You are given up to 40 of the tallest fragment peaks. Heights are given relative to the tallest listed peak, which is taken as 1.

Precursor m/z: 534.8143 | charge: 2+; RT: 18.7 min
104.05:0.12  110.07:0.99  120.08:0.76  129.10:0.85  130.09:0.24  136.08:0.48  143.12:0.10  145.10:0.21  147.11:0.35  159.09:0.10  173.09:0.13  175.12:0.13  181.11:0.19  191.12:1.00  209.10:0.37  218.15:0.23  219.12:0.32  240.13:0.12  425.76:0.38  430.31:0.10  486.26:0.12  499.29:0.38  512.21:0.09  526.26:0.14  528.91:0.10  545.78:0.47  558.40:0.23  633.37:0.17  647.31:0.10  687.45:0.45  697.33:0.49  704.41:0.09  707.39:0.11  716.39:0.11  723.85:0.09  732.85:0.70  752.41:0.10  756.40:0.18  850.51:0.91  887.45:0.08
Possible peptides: {"AFYEKLVAK": 0.99}
Explained intensity: 55%; From protein: Aminotransferase (C3Y92_10570, A0A4V0YQV7); Protein positions: 188-196
Assignments:
mz,ion
147.11,y1
218.15,y2
430.31,y4
558.40,y5
687.45,y6
850.51,y7
425.76,y7(2+)
499.29,y8(2+)
219.12,b2
752.41,b6
129.10,y1-H2O
130.09,y1-NH3
191.12,a2
120.08,F immonium
136.08,Y immonium

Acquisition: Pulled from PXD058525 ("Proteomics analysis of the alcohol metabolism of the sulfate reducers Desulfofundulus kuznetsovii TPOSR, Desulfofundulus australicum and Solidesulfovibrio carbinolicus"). Recorded for this sample: material: cells; genotype: wild type; treatment: electron donor: ethanol; dose: 20 mM; medium: sulfate basal medium with cobalt and vitamin B12; time: mid-exponential phase. Cleavage enzyme: trypsin. Peptides were fragmented with HCD and the spectra were recorded on Orbitrap Exploris 480.